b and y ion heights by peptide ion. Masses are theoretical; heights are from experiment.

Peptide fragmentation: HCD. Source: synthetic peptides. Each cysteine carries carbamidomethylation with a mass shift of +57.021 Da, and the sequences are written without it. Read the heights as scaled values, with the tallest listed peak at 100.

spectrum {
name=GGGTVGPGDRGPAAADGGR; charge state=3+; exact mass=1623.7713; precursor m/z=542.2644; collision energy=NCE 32
771.374 [2](y9+) 755.871 [1](y17++) 727.361 [2](y16++) 676.837 [25](y15++) 627.303 [100](y14++)
598.792 [38](y13++) 550.266 [2](y12++) 546.263 [2](y6+) 475.226 [2](y5+) 464.241 [5](y10++)
404.189 [1](y4+) 372.188 [1](b5+) 309.154 [2](y7++) 289.162 [11](y3+) 273.119 [7](b4+)
175.119 [1](y1+) 172.072 [1](b3+) 115.050 [1](b2+)
}

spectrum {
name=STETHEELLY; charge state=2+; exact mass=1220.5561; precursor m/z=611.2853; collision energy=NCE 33
1040.490 [16](b9+) 927.405 [100](b8+) 814.321 [100](b7+) 685.279 [28](b6+) 556.236 [11](b5+)
464.206 [2](b8++) 407.664 [3](b7++) 295.165 [25](y2+) 189.087 [5](b2+) 182.081 [75](y1+)
}

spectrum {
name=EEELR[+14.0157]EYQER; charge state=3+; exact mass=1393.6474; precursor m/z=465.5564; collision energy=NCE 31
724.326 [16](y5+) 633.310 [23](y9++) 595.283 [15](y4+) 568.788 [100](y8++) 504.267 [81](y7++)
447.725 [60](y6++) 432.220 [40](y3+) 304.162 [11](y2+) 175.119 [22](y1+)
}

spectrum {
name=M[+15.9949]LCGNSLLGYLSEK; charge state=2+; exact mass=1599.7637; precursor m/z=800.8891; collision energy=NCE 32
1453.736 [7](y13+) 1340.651 [79](y12+) 1180.621 [60](y11+) 1123.599 [8](y10+) 1009.556 [26](y9+)
922.524 [13](y8+) 809.440 [75](y7+) 696.356 [100](y6+) 639.335 [27](y5+) 476.271 [45](y4+)
421.157 [41](b3+) 363.187 [64](y3+) 276.155 [12](y2+) 261.127 [48](b2+) 147.113 [33](y1+)
}

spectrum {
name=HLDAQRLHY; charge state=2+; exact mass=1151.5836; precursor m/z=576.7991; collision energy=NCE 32
1015.532 [64](y8+) 902.448 [100](y7+) 834.458 [9](b7+) 787.421 [30](y6+) 721.374 [10](b6+)
716.384 [5](y5+) 508.270 [5](y8++) 486.262 [20](b8++) 417.733 [3](b7++) 366.177 [7](b3+)
319.140 [11](y2+) 251.150 [40](b2+) 182.081 [8](y1+)
}

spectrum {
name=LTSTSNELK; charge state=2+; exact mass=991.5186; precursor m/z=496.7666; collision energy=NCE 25
879.442 [30](y8+) 778.394 [100](y7+) 691.362 [12](y6+) 590.314 [12](y5+) 503.282 [3](y4+)
440.225 [6](y8++) 389.701 [2](y7++) 389.239 [2](y3+) 260.197 [5](y2+) 215.139 [46](b2+)
147.113 [4](y1+)
}

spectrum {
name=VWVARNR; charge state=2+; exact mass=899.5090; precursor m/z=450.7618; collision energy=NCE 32
801.448 [11](y6+) 726.405 [15](b6+) 615.369 [39](y5+) 612.362 [12](b5+) 516.300 [17](y4+)
445.263 [8](y3+) 401.228 [64](y6++) 385.223 [6](b3+) 308.188 [13](y5++) 289.162 [12](y2+)
286.155 [69](b2+) 175.119 [100](y1+)
}

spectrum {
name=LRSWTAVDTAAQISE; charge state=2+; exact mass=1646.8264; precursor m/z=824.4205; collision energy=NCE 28
1413.749 [18](b13+) 1300.664 [100](b12+) 1172.606 [58](b11+) 1101.569 [52](b10+) 1030.532 [27](b9+)
929.484 [34](b8+) 814.457 [62](b7+) 750.894 [16](b14++) 715.389 [16](b6+) 707.378 [31](b13++)
650.836 [42](b12++) 644.352 [16](b5+) 586.807 [44](b11++) 551.288 [32](b10++) 547.272 [9](y5+)
543.304 [15](b4+) 515.769 [32](b9++) 476.235 [19](y4+) 465.246 [4](b8++) 407.732 [3](b7++)
348.177 [37](y3+) 270.192 [4](b2+) 235.092 [87](y2+) 148.060 [30](y1+)
}